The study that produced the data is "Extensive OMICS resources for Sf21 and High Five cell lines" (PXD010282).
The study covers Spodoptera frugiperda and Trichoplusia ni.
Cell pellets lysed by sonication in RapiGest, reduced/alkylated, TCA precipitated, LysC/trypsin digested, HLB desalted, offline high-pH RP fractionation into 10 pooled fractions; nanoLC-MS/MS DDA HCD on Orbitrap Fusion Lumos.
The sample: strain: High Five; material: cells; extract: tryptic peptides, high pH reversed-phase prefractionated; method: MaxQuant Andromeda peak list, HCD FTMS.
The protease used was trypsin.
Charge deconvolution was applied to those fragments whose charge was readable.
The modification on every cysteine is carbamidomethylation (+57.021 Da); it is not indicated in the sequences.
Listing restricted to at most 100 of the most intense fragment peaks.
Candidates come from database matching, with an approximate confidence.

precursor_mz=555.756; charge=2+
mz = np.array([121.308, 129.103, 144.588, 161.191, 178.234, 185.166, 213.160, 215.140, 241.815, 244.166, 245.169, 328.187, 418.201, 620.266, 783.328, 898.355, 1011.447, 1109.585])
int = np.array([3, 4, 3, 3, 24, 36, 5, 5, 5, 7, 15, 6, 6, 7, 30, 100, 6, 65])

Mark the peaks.
418.201 is y4 | 620.266 is y6 +SD | 783.328 is y7 +Y | 898.355 is y8 +D | 1011.447 is y9 +I | 213.160 is b2 +VI | 328.187 is b3 +D | 185.166 is a2

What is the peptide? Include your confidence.
VIDYSDEGGR
Match probability: 99%

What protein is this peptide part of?
ATP-dependent helicase brm (LOC113492515, A0A7E5VBY5, Trichoplusia ni), residues 1526 to 1535.

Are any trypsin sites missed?
No missed cleavages.